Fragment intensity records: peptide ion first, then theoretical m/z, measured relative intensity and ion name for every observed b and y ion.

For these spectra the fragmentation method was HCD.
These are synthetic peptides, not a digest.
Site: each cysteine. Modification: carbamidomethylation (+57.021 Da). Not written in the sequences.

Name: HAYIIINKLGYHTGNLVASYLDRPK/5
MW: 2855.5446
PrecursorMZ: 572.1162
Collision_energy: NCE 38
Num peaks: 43
147.113 7 y1
200.637 4 y3^2+
209.103 88 b2
244.166 17 y2
258.150 3 y4^2+
299.671 2 b5^2+
314.692 9 y5^2+
372.167 65 b3
396.224 11 y6^2+
400.267 46 y3
413.235 1 b7^2+
439.740 9 y7^2+
475.259 9 y8^2+
475.266 9 b12^3+
477.282 1 b8^2+
485.251 90 b4
508.949 5 b13^3+
515.294 86 y4
527.956 5 b14^3+
533.824 6 b9^2+
562.335 2 b10^2+
565.970 71 b15^3+
598.335 73 b5
603.665 18 b16^3+
628.378 100 y5
638.356 3 y11^2+
643.866 3 b11^2+
711.419 16 b6
712.396 11 b12^2+
762.920 1 b13^2+
781.427 2 b21^3+
791.430 33 b14^2+
791.441 33 y6
825.462 8 b7
848.452 21 b15^2+
878.473 41 y7
904.994 7 b16^2+
949.510 42 y8
953.557 2 b8
954.528 1 b17^2+
1048.579 7 y9
1324.732 2 y23^2+
1433.775 1 y13

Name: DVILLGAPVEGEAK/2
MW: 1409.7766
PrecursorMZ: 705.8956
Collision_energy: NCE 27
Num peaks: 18
147.113 5 y1
215.103 22 b2
218.150 2 y2
328.187 59 b3
404.214 4 y4
441.271 47 b4
485.764 2 y10^2+
533.257 3 y5
542.306 3 y11^2+
554.355 7 b5
611.376 5 b6
682.413 3 b7
729.378 34 y7
800.415 15 y8
857.436 100 y9
970.520 38 y10
1083.604 23 y11
1196.688 3 y12

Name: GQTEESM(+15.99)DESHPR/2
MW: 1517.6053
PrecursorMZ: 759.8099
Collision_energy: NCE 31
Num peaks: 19
175.119 11 y1
186.087 42 b2
272.172 100 y2
287.135 18 b3
409.231 17 y3
496.263 25 y4
545.220 7 b5
552.225 10 y9^2+
616.746 19 y10^2+
625.305 32 y5
667.270 51 y11^2+
740.332 28 y6
887.368 17 y7
974.400 51 y8
1103.442 46 y9
1110.389 8 b10
1232.485 24 y10
1247.448 11 b11
1333.532 22 y11

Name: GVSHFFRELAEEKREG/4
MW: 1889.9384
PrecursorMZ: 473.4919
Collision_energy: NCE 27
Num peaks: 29
157.097 8 b2
244.129 1 b3
245.143 2 y4^2+
309.664 11 y5^2+
361.183 2 y3
374.185 1 y6^2+
381.188 1 b4
409.704 1 y7^2+
416.217 1 b7^2+
455.237 3 y11^3+
466.246 1 y8^2+
480.738 2 b8^2+
489.278 3 y4
504.260 7 y12^3+
528.257 1 b5
530.767 1 y9^2+
537.280 2 b9^2+
549.946 20 y13^3+
572.799 5 b10^2+
578.957 100 y14^3+
608.818 1 y10^2+
611.980 1 y15^3+
618.321 2 y5
637.320 8 b11^2+
682.352 5 y11^2+
701.841 1 b12^2+
747.363 2 y6
755.886 14 y12^2+
818.400 1 y7

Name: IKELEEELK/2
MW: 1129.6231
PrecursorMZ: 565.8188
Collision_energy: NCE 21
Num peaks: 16
147.113 4 y1
242.186 35 b2
260.197 14 y2
371.229 10 b3
389.239 2 y3
484.313 2 b4
509.277 42 y8^2+
518.282 7 y4
613.356 5 b5
647.325 8 y5
742.398 2 b6
760.409 15 y6
871.441 21 b7
889.451 100 y7
984.525 7 b8
1017.546 2 y8

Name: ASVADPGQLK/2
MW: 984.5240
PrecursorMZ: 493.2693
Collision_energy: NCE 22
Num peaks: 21
147.113 3 y1
159.076 19 b2
258.145 22 b3
260.197 4 y2
271.668 1 y5^2+
329.182 20 b4
364.701 1 y7^2+
388.255 1 y3
414.235 51 y8^2+
444.209 18 b5
445.277 2 y4
457.751 12 y9^2+
541.262 1 b6
542.330 90 y5
598.283 1 b7
657.357 56 y6
726.342 2 b8
728.394 100 y7
827.462 26 y8
839.426 2 b9
914.494 3 y9

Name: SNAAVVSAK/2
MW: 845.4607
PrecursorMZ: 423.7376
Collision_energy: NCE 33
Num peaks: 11
147.113 55 y1
202.082 99 b2
218.150 33 y2
273.119 29 b3
305.182 100 y3
344.156 5 b4
404.250 70 y4
503.319 75 y5
574.356 55 y6
645.393 56 y7
759.436 3 y8

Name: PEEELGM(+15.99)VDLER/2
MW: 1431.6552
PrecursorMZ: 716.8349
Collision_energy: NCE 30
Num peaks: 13
175.119 40 y1
227.103 100 b2
356.145 60 b3
417.246 31 y3
485.188 40 b4
532.273 21 y4
598.272 21 b5
778.376 13 y6
835.398 74 y7
948.482 32 y8
1077.525 26 y9
1206.567 43 y10
1335.610 22 y11

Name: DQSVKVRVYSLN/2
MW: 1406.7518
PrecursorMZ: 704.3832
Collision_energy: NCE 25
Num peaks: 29
133.061 28 y1
244.093 39 b2
246.145 11 y2
331.125 18 b3
333.177 8 y3
407.233 2 b7^2+
430.193 5 b4
456.767 2 b8^2+
489.790 4 y8^2+
496.240 6 y4
538.298 18 b9^2+
539.324 7 y9^2+
558.288 3 b5
581.814 26 b10^2+
582.840 36 y10^2+
595.309 3 y5
638.356 100 b11^2+
646.870 81 y11^2+
657.357 12 b6
751.410 23 y6
813.458 5 b7
850.478 27 y7
912.526 7 b8
978.573 35 y8
1075.589 11 b9
1077.641 9 y9
1162.621 6 b10
1164.674 16 y10
1275.706 5 b11

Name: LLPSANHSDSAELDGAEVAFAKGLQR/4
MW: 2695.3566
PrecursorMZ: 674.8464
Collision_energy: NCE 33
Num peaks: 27
175.119 23 y1
227.175 43 b2
301.193 4 y5^2+
303.178 10 y2
336.711 7 y6^2+
410.245 16 y7^2+
445.764 25 y8^2+
473.283 58 y4
495.298 23 y9^2+
559.819 23 y10^2+
595.338 10 y11^2+
601.378 36 y5
623.849 53 y12^2+
672.415 56 y6
681.362 62 y13^2+
701.015 4 y20^3+
737.904 41 y14^2+
762.708 8 y22^3+
791.719 11 y23^3+
802.426 16 y15^2+
819.484 76 y7
824.070 51 y24^3+
837.944 8 y16^2+
890.521 100 y8
938.974 10 y18^2+
989.589 34 y9
1118.632 19 y10

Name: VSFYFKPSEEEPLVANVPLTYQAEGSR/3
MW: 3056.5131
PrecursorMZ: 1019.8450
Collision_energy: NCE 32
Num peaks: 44
175.119 2 y1
187.108 3 b2
262.151 1 y2
319.172 8 y3
334.176 4 b3
448.215 2 y4
456.215 1 y8^2+
497.239 4 b4
512.757 1 y9^2+
519.252 5 y5
561.283 14 y10^2+
607.790 1 b10^2+
610.817 1 y11^2+
644.308 5 b5
647.311 6 y6
672.311 5 b11^2+
720.838 10 b12^2+
772.403 3 b6
777.380 4 b13^2+
810.374 8 y7
826.914 2 b14^2+
857.960 1 y16^2+
862.432 1 b15^2+
869.456 1 b7
911.422 13 y8
919.454 1 b16^2+
956.488 1 b8
968.988 4 b17^2+
1024.506 5 y9
1085.530 3 b9
1121.559 100 y10
1124.580 1 b20^2+
1214.573 2 b10
1220.627 6 y11
1334.670 8 y12
1343.615 15 b11
1405.707 9 y13
1504.775 2 y14
1553.752 4 b13
1652.821 1 b14
1714.912 1 y16
1723.858 1 b15
1837.901 1 b16
1936.969 1 b17